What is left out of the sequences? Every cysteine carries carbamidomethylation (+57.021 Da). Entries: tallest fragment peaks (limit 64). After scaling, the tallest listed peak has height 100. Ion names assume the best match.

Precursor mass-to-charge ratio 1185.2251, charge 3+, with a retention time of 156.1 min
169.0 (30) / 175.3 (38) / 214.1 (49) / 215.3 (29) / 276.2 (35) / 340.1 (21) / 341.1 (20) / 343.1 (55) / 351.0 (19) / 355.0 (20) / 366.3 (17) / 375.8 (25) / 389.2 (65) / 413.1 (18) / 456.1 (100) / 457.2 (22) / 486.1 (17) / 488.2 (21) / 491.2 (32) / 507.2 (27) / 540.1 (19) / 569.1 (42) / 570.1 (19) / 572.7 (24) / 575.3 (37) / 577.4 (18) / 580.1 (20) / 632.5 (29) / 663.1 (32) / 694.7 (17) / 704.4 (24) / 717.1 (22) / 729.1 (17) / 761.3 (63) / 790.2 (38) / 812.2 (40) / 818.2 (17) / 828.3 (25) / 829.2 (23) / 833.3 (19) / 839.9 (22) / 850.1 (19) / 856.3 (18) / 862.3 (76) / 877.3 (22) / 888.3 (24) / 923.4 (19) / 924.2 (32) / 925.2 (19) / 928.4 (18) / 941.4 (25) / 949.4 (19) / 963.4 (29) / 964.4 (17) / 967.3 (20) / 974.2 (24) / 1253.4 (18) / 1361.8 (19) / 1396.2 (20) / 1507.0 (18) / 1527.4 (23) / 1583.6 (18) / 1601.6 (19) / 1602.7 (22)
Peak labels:
ion	m/z
y1 +R	175.3
y2 +T	276.2
y3 +I	389.2
y4 +V	488.2
y5 +S	575.3
y6 +E	704.4
y7 +G	761.3
y8 +T	862.3
y9 +T	963.4
y15	1601.6
b2 +NV	214.1
b3 +E	343.1
b4 +L	456.1
b5 +I	569.1
b7 +NE	812.2
b8 +E	941.4
b14++	790.2
b8-H2O	923.4
y15-H2O or b29++	1583.6
b4 M+1	457.2
b5 M+1	570.1
y9 M+1	964.4
y15 M+1	1602.7
Top hit: NVELINEEAAM[+15.9949]FDSLLM[+15.9949]DSYVSSTTGESVITR, 99%
Chemical formula: C150H241N37O58S2 | Calculated monoisotopic mass: 3552.6488 Da | Backbone bonds with an ion: 17 of 31 | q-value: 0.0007 | Neutral mass: 3552.653 Da

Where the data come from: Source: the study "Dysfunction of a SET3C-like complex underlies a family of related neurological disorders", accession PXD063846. The sample is from Mus musculus. Conditions of this sample: material: cells; treatment: bait: wild-type EGFP-ANKRD11. Digested with trypsin. Fragmentation was done with HCD. The fragment scans are low resolution (about ±0.5 m/z).